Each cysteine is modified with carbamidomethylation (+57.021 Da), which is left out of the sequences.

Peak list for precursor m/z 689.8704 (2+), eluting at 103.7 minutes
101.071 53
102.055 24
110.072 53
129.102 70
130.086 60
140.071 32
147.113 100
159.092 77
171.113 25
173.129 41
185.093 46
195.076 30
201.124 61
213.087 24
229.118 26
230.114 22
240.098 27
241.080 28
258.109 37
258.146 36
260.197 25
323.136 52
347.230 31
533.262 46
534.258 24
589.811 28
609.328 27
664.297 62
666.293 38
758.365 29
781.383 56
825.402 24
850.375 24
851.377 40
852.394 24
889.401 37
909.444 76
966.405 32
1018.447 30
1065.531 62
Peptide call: LSLGVQSFREDK
P(correct): 90%
Modified residues: none
Elemental formula: C60H99N17O20
Theoretical neutral mass: 1377.7252 Da
Bonds covered: 5 of 11
Observed mass: 1377.726 Da
Residues whose order the peaks leave open: L1-S2, G4-V5, S7-D11
Peak identities:
147.113: y1
909.444: y7
129.102: y1-H2O
1065.531: y9
201.124: b2
130.086: y1-NH3
781.383: y6
101.071: imm. Q
173.129: a2
258.146: internal SLG
589.811: y10(2+)
102.055: imm. E

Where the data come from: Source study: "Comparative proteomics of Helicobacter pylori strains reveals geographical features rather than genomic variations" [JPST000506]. Sample details: organism: Helicobacter pylori. Protein cleavage by trypsin.